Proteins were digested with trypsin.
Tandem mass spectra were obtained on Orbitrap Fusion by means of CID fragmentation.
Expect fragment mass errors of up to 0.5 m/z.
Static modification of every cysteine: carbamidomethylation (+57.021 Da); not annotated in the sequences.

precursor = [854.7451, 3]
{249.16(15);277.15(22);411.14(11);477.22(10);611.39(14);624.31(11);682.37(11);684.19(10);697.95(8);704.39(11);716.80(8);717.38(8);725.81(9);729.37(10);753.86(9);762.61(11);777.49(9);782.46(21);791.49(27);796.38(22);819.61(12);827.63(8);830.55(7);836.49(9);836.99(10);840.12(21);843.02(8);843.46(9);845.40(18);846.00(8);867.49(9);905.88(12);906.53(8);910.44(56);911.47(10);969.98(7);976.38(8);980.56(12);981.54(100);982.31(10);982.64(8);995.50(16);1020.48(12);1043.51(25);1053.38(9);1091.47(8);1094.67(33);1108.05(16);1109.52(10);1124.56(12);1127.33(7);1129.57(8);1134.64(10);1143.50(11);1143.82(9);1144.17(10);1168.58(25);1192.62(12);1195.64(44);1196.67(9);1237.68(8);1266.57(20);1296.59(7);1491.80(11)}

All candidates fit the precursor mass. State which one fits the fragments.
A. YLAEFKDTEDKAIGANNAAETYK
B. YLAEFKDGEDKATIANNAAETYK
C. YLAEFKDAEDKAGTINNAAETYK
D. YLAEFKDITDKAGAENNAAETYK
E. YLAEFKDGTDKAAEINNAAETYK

Choose B, YLAEFKDGEDKATIANNAAETYK.

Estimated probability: 99%
Identified fragments: {"249.16": "a2", "277.15": "b2", "411.14": "y3", "477.22": "b4", "611.39": "y5", "624.31": "b5", "682.37": "y6", "697.95": "y13 2+", "782.46": "b14-H2O 2+", "791.49": "b14 2+", "796.38": "y7", "867.49": "b7", "905.88": "y17 2+", "910.44": "y8", "911.47": "y8 iso1", "969.98": "y18 2+", "976.38": "b18 2+", "981.54": "y9", "1043.51": "y19 2+", "1053.38": "b9", "1094.67": "y10", "1108.05": "y20 2+", "1127.33": "b21 2+", "1134.64": "y21-H2O 2+", "1143.50": "y21 2+", "1168.58": "b10", "1195.64": "y11", "1196.67": "y11 iso1", "1266.57": "y12", "1296.59": "b11", "1491.80": "y14-H2O"}